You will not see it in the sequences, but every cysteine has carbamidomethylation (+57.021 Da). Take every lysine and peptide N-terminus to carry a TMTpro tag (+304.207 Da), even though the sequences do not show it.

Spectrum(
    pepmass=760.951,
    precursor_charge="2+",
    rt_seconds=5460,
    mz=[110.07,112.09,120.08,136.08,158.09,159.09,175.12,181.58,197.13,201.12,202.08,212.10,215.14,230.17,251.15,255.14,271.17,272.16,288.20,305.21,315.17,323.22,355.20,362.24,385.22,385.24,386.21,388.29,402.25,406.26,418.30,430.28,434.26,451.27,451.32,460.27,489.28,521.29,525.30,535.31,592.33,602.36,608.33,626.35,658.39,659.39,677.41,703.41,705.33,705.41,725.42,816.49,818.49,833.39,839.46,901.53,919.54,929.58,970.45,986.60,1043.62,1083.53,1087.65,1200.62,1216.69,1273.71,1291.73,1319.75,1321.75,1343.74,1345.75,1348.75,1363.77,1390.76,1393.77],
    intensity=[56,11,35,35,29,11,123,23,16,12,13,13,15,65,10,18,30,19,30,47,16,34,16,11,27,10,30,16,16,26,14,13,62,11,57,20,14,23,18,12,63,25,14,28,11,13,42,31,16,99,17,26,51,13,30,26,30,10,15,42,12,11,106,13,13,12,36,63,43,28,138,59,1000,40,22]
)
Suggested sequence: ETGIITLSNLR (prob. 99%)
Modifications: only the fixed ones
Elemental formula: C60[13C]7H118N16[15N]2O21
Theoretical neutral mass: 1519.8894 Da
Share of listed intensity explained: 31%
Cleavages seen: 10 of 10
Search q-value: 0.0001
Source protein: FAT atypical cadherin 1 (Fat1, A0A1L1SQU7)
Protein positions: 2468-2478
Protein's organism: Mus musculus
Precursor neutral mass: 1519.887 Da
Assignments:
Imm-R-NH3 112.09
y1-NH3 158.09
y1 175.12
y2-NH3 271.17
internal TGI 272.16
y2 288.20
whole tag 305.21
internal LSN 315.17
y3-NH3 385.22
internal TGII 385.24
y3 402.25
a1 406.26
b1 434.26
y4 489.28
b2 535.31
b3 592.33
y5 602.36
a4 677.41
y6 703.41
b4 705.41
y7 816.49
b5 818.49
b6-H2O 901.53
b6 919.54
y8 929.58
y9 986.60
y10 1087.65
Another precursor seems to contribute: GYTVNVFDIHQGFDNPR (3+), giving y3 386.21, b2 525.30, b3 626.35, y6 705.33, b4 725.42, y7 833.39, b5 839.46, y8 970.45, y9 1083.53, b8 1200.62

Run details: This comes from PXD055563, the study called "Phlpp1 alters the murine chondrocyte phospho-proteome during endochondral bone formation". Taxonomy: Mus musculus. The sample: material: chondrocytes; extract: total protein (unenriched); fraction: 07. Enzyme: trypsin. The mass spectrometer used for acquisition was Orbitrap Fusion Lumos.